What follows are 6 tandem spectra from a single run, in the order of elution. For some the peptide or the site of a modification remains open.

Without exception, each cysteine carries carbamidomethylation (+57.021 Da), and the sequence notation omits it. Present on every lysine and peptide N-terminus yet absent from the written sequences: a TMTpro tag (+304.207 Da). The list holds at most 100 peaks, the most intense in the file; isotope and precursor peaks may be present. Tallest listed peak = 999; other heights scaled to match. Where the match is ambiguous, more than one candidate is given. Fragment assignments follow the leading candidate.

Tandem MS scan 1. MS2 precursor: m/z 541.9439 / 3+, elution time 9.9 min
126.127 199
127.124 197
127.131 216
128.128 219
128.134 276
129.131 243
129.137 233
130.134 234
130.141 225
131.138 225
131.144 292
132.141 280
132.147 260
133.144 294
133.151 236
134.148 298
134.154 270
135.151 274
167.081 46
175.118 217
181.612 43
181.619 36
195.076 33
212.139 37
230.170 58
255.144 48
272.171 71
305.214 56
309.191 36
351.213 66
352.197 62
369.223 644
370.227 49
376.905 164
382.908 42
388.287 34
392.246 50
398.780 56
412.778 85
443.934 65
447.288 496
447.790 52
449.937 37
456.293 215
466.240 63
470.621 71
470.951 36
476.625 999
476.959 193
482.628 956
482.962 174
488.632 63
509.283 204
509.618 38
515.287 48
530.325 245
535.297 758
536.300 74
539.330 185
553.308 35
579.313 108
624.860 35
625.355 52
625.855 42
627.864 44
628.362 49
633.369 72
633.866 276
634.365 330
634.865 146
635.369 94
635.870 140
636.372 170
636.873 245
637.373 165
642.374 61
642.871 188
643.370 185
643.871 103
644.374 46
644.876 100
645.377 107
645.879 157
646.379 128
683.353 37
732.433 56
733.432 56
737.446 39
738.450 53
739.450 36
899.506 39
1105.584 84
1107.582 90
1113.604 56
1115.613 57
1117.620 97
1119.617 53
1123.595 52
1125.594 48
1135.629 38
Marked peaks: 175.118: y1 +R; 272.171: y2 +P; 369.223: y3 +P; 392.246: b1 +S; 412.778: b2++ +K; 255.144: y2-NH3; 351.213: y3-H2O; 352.197: y3-NH3; 535.297: y5-H3PO4; 447.288: b3-H3PO4++; 579.313: b5-H3PO4++; 509.283: p-H3PO4+++; 305.214: intact tag; 126.127: reporter; 127.124: reporter; 127.131: reporter; 128.128: reporter; 128.134: reporter; 129.131: reporter; 129.137: reporter; 130.134: reporter; 130.141: reporter; 131.138: reporter; 131.144: reporter; 132.141: reporter; 132.147: reporter; 133.144: reporter; 133.151: reporter; 134.148: reporter; 134.154: reporter; 135.151: reporter; 370.227: y3 13C; 447.790: b3-H3PO4++ 13C; 509.618: p-H3PO4+++ 13C; 536.300: y5-H3PO4 13C
Rank 1: SKS[+79.9663]PS[+79.9663]PPR
Certainty: 0.99
Calculated monoisotopic mass: 1622.8080 Da; Taxon: Homo sapiens; Stretches of unproven order: S3-S5

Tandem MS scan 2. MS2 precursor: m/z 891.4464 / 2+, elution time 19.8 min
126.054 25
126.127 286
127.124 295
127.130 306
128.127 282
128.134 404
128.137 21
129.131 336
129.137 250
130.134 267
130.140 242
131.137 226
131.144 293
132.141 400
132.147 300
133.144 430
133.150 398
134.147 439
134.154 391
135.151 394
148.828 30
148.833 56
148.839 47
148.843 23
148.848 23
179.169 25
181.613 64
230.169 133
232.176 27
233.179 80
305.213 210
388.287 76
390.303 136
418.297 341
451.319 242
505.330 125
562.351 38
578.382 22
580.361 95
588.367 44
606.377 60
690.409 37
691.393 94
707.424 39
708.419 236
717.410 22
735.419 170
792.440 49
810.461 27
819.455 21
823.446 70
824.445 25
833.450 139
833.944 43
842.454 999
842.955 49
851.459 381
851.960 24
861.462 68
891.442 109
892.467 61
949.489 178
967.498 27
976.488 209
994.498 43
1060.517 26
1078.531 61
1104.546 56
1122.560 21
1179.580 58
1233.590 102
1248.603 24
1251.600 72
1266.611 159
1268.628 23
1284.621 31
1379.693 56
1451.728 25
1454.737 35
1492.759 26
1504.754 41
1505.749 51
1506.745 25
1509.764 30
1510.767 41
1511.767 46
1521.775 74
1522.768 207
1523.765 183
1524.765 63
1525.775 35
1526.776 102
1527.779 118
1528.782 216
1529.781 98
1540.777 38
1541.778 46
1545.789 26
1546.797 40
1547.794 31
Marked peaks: 451.319: y1 +K; 580.361: y2 +E; 708.419: y3 +Q; 823.446: y4 +D; 418.297: b1 +L; 505.330: b2 +S; 606.377: b3 +T; 735.419: b4 +E; 792.440: b5 +G; 562.351: y2-H2O; 690.409: y3-H2O; 691.393: y3-NH3; 949.489: y6-H3PO4; 1078.531: y7-H3PO4; 1179.580: y8-H3PO4; 1266.611: y9-H3PO4; 588.367: b3-H2O; 717.410: b4-H2O; 861.462: b6-H3PO4; 976.488: b7-H3PO4; 1104.546: b8-H3PO4; 1233.590: b9-H3PO4; 390.303: a1; 578.382: a3; 707.424: a4; 842.454: p-H3PO4++; 891.442: p++; 305.213: intact tag; 126.127: reporter; 127.124: reporter; 127.130: reporter; 128.127: reporter; 128.134: reporter; 128.137: reporter; 129.131: reporter; 129.137: reporter; 130.134: reporter; 130.140: reporter; 131.137: reporter; 131.144: reporter; 132.141: reporter; 132.147: reporter; 133.144: reporter; 133.150: reporter; 134.147: reporter; 134.154: reporter; 135.151: reporter; 824.445: y4 13C; 842.955: p-H3PO4++ 13C
Rank 1: LSTEGS[+79.9663]DQEK
Certainty: 0.99
Calculated monoisotopic mass: 1780.8741 Da; Taxon: Homo sapiens; Stretches of unproven order: none

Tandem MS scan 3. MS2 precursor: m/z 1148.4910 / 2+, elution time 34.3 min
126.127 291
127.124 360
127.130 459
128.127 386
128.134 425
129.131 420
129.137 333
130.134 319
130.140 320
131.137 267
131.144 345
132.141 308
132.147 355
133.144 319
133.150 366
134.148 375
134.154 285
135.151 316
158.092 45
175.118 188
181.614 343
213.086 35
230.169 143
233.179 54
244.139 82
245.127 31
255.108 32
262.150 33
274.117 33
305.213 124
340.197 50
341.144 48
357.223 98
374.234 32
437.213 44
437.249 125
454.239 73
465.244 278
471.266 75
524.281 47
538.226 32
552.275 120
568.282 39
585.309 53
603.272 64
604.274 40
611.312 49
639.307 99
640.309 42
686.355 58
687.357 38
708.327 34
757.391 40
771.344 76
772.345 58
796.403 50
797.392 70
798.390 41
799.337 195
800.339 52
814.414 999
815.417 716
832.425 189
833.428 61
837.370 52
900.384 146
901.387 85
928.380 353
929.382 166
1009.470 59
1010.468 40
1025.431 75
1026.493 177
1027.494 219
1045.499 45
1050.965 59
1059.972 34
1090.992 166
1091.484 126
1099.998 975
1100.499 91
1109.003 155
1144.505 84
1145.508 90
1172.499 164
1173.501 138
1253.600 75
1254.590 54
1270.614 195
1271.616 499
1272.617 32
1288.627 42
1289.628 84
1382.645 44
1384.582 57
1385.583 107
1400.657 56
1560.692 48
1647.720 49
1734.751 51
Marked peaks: 175.118: y1 +R; 465.244: b1 +C; 552.275: b2 +S; 639.307: b3 +S; 799.337: b4 +C; 928.380: b5 +E; 1025.431: b6 +P; 1172.499: b7 +F; 1384.582: b9 +PD; 158.092: y1-NH3; 244.139: y2-H3PO4; 357.223: y3-H3PO4; 471.266: y4-H3PO4; 585.309: y5-H3PO4; 686.355: y6-H3PO4; 757.391: y7-H3PO4; 814.414: y8-H3PO4; 1026.493: y10-H3PO4; 1270.614: y12-H3PO4; 437.249: a1; 524.281: a2; 611.312: a3; 771.344: a4; 900.384: a5; 1144.505: a7; 213.086: internal-PD; 245.127: internal-PF; 341.144: internal-PDGA; 305.213: intact tag; 126.127: reporter; 127.124: reporter; 127.130: reporter; 128.127: reporter; 128.134: reporter; 129.131: reporter; 129.137: reporter; 130.134: reporter; 130.140: reporter; 131.137: reporter; 131.144: reporter; 132.141: reporter; 132.147: reporter; 133.144: reporter; 133.150: reporter; 134.148: reporter; 134.154: reporter; 135.151: reporter; 640.309: b3 13C; 687.357: y6-H3PO4 13C; 772.345: a4 13C; 800.339: b4 13C; 815.417: y8-H3PO4 13C; 901.387: a5 13C; 929.382: b5 13C; 1027.494: y10-H3PO4 13C; 1145.508: a7 13C; 1173.501: b7 13C
Rank 1: CSSCEPFPDGATNNLS[+79.9663]R
Certainty: 0.99
Calculated monoisotopic mass: 2294.9622 Da; Taxon: Homo sapiens; Stretches of unproven order: P8-D9, G10-S16

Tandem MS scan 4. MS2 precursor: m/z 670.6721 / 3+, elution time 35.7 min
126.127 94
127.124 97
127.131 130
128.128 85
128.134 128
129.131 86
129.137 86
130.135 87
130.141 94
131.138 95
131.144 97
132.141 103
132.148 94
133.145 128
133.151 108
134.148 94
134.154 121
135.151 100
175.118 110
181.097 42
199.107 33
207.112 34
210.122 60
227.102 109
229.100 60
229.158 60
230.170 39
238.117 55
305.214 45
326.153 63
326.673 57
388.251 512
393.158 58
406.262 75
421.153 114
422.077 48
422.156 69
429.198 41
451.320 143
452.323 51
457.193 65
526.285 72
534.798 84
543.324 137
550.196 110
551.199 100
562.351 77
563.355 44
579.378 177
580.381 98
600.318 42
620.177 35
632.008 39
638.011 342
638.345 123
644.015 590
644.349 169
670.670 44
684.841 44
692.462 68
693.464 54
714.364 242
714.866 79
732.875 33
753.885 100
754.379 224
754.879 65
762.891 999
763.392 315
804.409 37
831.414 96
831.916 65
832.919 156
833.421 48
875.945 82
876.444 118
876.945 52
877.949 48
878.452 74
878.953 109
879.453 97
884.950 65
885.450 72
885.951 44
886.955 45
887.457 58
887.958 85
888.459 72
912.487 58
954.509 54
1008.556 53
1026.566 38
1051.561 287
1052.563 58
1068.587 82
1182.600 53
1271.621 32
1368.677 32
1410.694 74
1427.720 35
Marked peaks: 175.118: y1 +R; 543.324: y5; 1068.587: y10; 534.798: y10++; 600.318: y11++ +M; 1427.720: y13 +PM; 714.364: y13++; 762.891: y14++ +P; 954.509: y9-NH3; 1051.561: y10-NH3; 526.285: y10-NH3++; 1182.600: y11-NH3; 1410.694: y13-NH3; 753.885: y14-H2O++; 754.379: y14-NH3++; 638.011: p-H3PO4+++; 670.670: p+++; 326.153: internal-PPM; 457.193: internal-PPMM; 305.214: intact tag; 126.127: reporter; 127.124: reporter; 127.131: reporter; 128.128: reporter; 128.134: reporter; 129.131: reporter; 129.137: reporter; 130.135: reporter; 130.141: reporter; 131.138: reporter; 131.144: reporter; 132.141: reporter; 132.148: reporter; 133.145: reporter; 133.151: reporter; 134.148: reporter; 134.154: reporter; 135.151: reporter; 638.345: p-H3PO4+++ 13C; 714.866: y13++ 13C; 754.879: y14-NH3++ 13C; 763.392: y14++ 13C; 1052.563: y10-NH3 13C
Rank 1: T[+79.9663]PPMMPGSQRPLSAR
Certainty: 0.99
Calculated monoisotopic mass: 2008.9912 Da; Taxon: Homo sapiens; Stretches of unproven order: P3-M4, P6-R10, P11-A14

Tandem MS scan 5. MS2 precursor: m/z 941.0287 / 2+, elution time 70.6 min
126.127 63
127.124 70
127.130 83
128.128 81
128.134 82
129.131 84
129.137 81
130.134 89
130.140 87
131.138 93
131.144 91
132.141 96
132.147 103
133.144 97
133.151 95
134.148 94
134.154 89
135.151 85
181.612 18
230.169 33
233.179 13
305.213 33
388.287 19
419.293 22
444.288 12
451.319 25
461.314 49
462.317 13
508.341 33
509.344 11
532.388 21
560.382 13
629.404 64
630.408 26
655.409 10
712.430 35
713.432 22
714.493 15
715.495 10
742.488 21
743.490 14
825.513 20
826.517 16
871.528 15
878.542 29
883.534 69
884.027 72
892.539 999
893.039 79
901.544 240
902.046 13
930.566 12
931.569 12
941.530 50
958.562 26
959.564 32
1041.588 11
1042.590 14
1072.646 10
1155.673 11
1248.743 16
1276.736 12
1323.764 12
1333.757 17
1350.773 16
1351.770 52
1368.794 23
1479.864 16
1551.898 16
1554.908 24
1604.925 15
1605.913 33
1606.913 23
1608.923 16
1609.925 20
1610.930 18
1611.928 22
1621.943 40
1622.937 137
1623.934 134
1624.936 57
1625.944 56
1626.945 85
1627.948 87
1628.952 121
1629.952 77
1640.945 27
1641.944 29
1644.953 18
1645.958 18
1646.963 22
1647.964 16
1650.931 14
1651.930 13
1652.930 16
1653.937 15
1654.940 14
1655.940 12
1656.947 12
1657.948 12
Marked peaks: 451.319: y1 +K; 508.341: y2 +G; 655.409: y3 +F; 712.430: y4 +G; 825.513: y5 +I; 1041.588: y7 +SE; 461.314: b1 +R; 560.382: b2 +V; 629.404: b3-H3PO4; 742.488: b4-H3PO4; 958.562: b6-H3PO4; 532.388: a2; 305.213: intact tag; 126.127: reporter; 127.124: reporter; 127.130: reporter; 128.128: reporter; 128.134: reporter; 129.131: reporter; 129.137: reporter; 130.134: reporter; 130.140: reporter; 131.138: reporter; 131.144: reporter; 132.141: reporter; 132.147: reporter; 133.144: reporter; 133.151: reporter; 134.148: reporter; 134.154: reporter; 135.151: reporter; 462.317: b1 13C; 509.344: y2 13C; 630.408: b3-H3PO4 13C; 713.432: y4 13C; 743.490: b4-H3PO4 13C; 826.517: y5 13C; 1042.590: y7 13C
Rank 1: RVS[+79.9663]LSEIGFGK
Certainty: 0.90
Calculated monoisotopic mass: 1880.0418 Da; Taxon: Homo sapiens; Stretches of unproven order: S3-L4, S5-E6

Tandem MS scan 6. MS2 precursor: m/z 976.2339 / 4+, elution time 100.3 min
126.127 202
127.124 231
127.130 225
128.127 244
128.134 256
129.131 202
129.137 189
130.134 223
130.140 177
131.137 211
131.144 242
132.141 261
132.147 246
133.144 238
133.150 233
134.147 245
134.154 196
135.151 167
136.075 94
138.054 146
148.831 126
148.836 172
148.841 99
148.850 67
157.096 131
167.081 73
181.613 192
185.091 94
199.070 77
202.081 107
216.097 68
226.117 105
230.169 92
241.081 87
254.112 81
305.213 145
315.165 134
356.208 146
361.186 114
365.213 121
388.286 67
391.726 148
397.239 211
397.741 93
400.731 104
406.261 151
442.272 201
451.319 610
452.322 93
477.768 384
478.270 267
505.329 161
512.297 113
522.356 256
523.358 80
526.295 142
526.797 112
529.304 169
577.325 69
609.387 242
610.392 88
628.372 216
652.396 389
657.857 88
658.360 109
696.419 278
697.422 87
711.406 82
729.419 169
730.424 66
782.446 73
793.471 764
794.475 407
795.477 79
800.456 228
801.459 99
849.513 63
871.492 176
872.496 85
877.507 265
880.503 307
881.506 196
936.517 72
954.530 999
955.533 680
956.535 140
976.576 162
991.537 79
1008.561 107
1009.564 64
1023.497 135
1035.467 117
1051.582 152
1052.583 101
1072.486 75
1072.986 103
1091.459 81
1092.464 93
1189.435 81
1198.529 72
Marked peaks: 451.319: y1 +K; 522.356: y2 +A; 609.387: y3 +S; 696.419: y4 +S; 793.471: y5 +P; 397.239: y5++; 880.503: y6 +S; 1008.561: y7 +Q; 442.272: b1 +H; 529.304: b2 +S; 628.372: b3 +V; 729.419: b4 +T; 365.213: b4++; 800.456: b5 +A; 400.731: b5++; 871.492: b6 +A; 505.329: y2-NH3; 991.537: y7-NH3; 711.406: b4-H2O; 356.208: b4-H2O++; 782.446: b5-H2O; 391.726: b5-H2O++; 954.530: b7-H3PO4; 477.768: b7-H3PO4++; 1051.582: b8-H3PO4; 526.295: b8-H3PO4++; 157.096: internal-SP-CO; 167.081: internal-SP-H2O; 185.091: internal-SP; 202.081: internal-SN; 216.097: internal-QS; 315.165: internal-LSN; 305.213: intact tag; 126.127: reporter; 127.124: reporter; 127.130: reporter; 128.127: reporter; 128.134: reporter; 129.131: reporter; 129.137: reporter; 130.134: reporter; 130.140: reporter; 131.137: reporter; 131.144: reporter; 132.141: reporter; 132.147: reporter; 133.144: reporter; 133.150: reporter; 134.147: reporter; 134.154: reporter; 135.151: reporter; 397.741: y5++ 13C; 452.322: y1 13C; 478.270: b7-H3PO4++ 13C; 523.358: y2 13C; 526.797: b8-H3PO4++ 13C; 610.392: y3 13C; 697.422: y4 13C; 730.424: b4 13C; 794.475: y5 13C; 795.477: y5 13C2; 801.459: b5 13C; 872.496: b6 13C; 881.506: y6 13C; 955.533: b7-H3PO4 13C; 956.535: b7-H3PO4 13C2; 1009.564: y7 13C; 1052.583: b8-H3PO4 13C
Rank 1: HSVTAAT[+79.9663]PPPS[+79.9663]PTSGESGDLLSNLLQSPSSAK
Certainty: 0.65
Other candidates: HSVTAAT[+79.9663]PPPSPTS[+79.9663]GESGDLLSNLLQSPSSAK, 0.10; HSVTAAT[+79.9663]PPPSPTSGES[+79.9663]GDLLSNLLQSPSSAK, 0.10; HSVTAAT[+79.9663]PPPSPT[+79.9663]SGESGDLLSNLLQSPSSAK, 0.05
Localization is not certain.
Taxon: Homo sapiens

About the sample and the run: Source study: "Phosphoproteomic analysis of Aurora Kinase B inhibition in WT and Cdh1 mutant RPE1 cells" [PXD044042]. The sample was obtained from Homo sapiens. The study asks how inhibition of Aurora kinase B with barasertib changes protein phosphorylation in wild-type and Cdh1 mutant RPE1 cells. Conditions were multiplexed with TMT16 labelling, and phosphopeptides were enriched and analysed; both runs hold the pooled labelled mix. Conditions of this sample: strain: RPE1; material: cells; tmt mix: wild type and Cdh1 mutant, barasertib and untreated. The proteins underwent trypsin digestion. Fragmentation was carried out by HCD, with Orbitrap Eclipse as the instrument.